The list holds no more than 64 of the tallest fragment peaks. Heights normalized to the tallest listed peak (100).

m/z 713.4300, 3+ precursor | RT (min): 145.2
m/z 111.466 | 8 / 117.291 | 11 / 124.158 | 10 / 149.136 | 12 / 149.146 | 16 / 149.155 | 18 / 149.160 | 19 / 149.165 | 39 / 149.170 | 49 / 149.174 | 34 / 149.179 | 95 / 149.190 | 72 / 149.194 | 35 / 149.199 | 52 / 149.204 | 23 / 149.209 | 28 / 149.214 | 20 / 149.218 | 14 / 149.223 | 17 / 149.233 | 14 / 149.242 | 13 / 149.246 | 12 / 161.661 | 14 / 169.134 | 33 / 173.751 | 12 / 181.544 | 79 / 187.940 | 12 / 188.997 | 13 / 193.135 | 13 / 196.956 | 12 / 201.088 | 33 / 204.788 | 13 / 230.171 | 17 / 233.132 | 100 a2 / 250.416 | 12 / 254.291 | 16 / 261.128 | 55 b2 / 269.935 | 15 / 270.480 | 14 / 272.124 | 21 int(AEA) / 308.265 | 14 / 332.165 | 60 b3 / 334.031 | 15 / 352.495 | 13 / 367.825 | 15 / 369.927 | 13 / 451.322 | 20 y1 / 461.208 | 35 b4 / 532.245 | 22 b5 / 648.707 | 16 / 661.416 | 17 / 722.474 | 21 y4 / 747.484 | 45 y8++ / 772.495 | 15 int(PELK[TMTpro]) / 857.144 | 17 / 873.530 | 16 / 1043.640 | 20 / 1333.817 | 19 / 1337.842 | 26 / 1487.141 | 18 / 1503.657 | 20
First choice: M[Oxidation]IAEAIPELK[TMTpro]ASIK[TMTpro]
ID confidence: confident
Chemical formula: C84[13C]14H170N18[15N]4O27S; Theoretical neutral mass: 2137.2678 Da; Matched intensity: 25%; Bond coverage: 7 of 13; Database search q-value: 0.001; Species: Mus musculus; Neutral mass: 2137.268 Da; Residues the ladder does not order: M1-I2, P7-K10, A11-I13

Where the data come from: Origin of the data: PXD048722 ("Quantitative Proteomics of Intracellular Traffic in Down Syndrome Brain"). Species of origin: Mus musculus. Sample details: strain: Ts65Dn x B6C3F1 offspring; material: cerebral cortex synaptic fraction; extract: Triton-insoluble synaptic fraction. Enzyme: trypsin. Measurements were performed with Orbitrap Fusion as the instrument.